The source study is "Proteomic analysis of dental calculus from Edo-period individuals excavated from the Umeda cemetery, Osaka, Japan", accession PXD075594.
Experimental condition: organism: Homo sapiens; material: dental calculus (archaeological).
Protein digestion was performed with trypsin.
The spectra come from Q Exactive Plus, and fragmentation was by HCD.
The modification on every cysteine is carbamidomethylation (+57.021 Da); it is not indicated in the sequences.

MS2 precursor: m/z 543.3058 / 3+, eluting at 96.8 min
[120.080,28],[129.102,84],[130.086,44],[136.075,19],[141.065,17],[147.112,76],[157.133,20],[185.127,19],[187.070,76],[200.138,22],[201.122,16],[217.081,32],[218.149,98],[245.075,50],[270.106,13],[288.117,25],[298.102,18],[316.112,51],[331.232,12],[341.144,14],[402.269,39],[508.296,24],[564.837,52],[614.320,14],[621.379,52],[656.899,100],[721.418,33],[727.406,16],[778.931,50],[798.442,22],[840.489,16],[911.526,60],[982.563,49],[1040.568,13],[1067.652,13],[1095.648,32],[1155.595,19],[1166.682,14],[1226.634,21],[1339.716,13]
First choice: AN[+0.9840]EALLTRQLDAIAK
Confidence in the match: confident
Monoisotopic mass: 1626.8941 Da
Precursor mass error: +0.9 ppm
Matched intensity: 73%
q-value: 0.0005
Neutral mass: 1626.896 Da
Order not shown by the fragments: T7-D11
Ions assigned: 656.899 -> y(12)^2 | 218.149 -> y(2) | 129.102 -> y(1)-18 | 187.070 -> b(2) | 147.112 -> y(1) | 564.837 -> y(10)^2 | 621.379 -> y(11)^2 | 316.112 -> b(3) | 245.075 -> internal-N[+0.9840]E | 778.931 -> y(14)^2 | 130.086 -> y(1)-17 | 402.269 -> y(4) | 721.418 -> y(13)^2 | 217.081 -> internal-N[+0.9840]E-28 | 288.117 -> a(3) | 508.296 -> y(9)^2 | 200.138 -> y(2)-18 | 1226.634 -> b(11) | 157.133 -> internal-AL-28 | 185.127 -> internal-AL | 298.102 -> b(3)-18 | 201.122 -> y(2)-17 | 331.232 -> y(3)